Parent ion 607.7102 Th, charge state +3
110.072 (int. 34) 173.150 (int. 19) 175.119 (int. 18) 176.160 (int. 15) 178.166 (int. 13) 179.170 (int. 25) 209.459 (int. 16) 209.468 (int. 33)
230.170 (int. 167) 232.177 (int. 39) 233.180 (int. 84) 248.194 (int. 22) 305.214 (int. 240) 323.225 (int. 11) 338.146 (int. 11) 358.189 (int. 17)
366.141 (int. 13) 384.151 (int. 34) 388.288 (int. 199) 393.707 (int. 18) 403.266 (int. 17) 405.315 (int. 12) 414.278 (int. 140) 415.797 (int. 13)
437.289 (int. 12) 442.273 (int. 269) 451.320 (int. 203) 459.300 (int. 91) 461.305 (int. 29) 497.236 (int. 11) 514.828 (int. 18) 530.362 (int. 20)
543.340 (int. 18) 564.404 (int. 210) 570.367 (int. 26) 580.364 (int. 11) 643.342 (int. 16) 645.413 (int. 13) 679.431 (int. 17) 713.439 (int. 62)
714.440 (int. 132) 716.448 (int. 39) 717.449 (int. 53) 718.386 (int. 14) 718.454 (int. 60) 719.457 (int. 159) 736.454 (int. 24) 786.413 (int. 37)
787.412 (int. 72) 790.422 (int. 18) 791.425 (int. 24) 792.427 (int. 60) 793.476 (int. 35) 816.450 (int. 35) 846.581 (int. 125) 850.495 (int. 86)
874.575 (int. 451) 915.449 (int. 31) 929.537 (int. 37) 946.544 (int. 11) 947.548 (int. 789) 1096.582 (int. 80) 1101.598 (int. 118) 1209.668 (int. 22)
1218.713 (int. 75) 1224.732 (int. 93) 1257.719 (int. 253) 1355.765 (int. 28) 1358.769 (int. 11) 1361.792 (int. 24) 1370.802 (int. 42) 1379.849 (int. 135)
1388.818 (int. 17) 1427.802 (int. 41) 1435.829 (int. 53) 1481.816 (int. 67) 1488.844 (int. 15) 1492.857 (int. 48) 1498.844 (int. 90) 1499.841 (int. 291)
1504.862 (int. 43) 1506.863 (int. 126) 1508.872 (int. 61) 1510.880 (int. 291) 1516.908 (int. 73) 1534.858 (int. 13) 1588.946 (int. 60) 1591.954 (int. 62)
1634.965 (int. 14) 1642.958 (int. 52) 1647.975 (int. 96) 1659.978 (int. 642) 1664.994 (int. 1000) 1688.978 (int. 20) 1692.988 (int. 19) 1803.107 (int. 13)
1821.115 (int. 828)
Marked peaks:
ion	m/z
y1	451.320
y2	564.404
y3	679.431
y4	736.454
y5	793.476
y6	850.495
y7	947.548
y8	1379.849
b1	442.273
b2	874.575
b4++	514.828
b5++	543.340
b7	1257.719
b8	1370.802
y7-H2O	929.537
a1	414.278
a2	846.581
prec	1821.115
int. PGGGD	384.151
int. PGGGDI	497.236
immonium H	110.072
whole tag	305.214
Potential peptides: {"[+304.2071]-HK[+304.2071]PGGGDIK[+304.2071]": "almost certain, 99%"}
Formula: C63[13C]21H140N16[15N]6O21; Calculated mass: 1820.1090 Da; Intensity explained: 42%; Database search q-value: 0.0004; Observed mass: 1820.109 Da

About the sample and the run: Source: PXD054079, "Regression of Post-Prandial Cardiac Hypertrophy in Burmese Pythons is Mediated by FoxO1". Species sampled: Python bivittatus. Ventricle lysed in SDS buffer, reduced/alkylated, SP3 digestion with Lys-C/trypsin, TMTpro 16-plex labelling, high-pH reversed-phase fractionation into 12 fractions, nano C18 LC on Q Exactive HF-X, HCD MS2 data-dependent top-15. Recorded for this sample: material: heart ventricle tissue; mixed: pooled feeding timepoints (TMT multiplex). Digestion enzyme: trypsin. The experiment used Q Exactive HF-X as its mass spectrometer. Multiply charged fragments may be listed at their singly charged m/z, since the data were charge-deconvoluted.